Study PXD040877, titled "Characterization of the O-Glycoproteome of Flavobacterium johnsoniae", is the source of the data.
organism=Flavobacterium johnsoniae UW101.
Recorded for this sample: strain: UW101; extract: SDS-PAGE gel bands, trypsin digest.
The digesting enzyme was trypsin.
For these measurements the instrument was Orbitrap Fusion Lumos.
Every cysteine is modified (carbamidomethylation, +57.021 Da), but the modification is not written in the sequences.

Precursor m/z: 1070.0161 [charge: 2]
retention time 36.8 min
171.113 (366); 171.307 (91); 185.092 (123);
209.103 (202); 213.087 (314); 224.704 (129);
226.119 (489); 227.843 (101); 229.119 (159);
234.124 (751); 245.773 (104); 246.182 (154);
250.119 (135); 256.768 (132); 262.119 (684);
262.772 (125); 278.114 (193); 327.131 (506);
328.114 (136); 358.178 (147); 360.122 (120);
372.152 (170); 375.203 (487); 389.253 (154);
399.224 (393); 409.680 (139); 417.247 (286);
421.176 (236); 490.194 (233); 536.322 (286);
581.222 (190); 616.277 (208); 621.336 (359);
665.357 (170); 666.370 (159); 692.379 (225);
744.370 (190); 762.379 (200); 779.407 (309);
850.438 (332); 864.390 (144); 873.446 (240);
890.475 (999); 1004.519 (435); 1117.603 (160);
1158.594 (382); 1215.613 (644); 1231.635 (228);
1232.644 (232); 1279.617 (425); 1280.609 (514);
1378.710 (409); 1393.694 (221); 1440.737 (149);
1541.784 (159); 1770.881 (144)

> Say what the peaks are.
{"389.253": "y(3)", "536.322": "y(4)", "665.357": "y(5)", "890.475": "y(7)", "1004.519": "y(8)", "1117.603": "y(9)", "1231.635": "y(10)", "1378.710": "y(11)", "1541.784": "y(12)", "873.446": "y(7)-NH3", "762.379": "y(12)-H2O²⁺", "581.222": "b(6)-NH3", "327.131": "int PDN", "328.114": "int DPD", "375.203": "int FNI", "490.194": "int PDNY", "616.277": "int PQEFN", "744.370": "int PQEFNK", "1232.644": "y(10) iso1"}

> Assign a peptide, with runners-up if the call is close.
GVDPDNYFNINPQEFNKK
Assignment confidence: very high, 99%

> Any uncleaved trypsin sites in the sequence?
It contains 1, located after K17.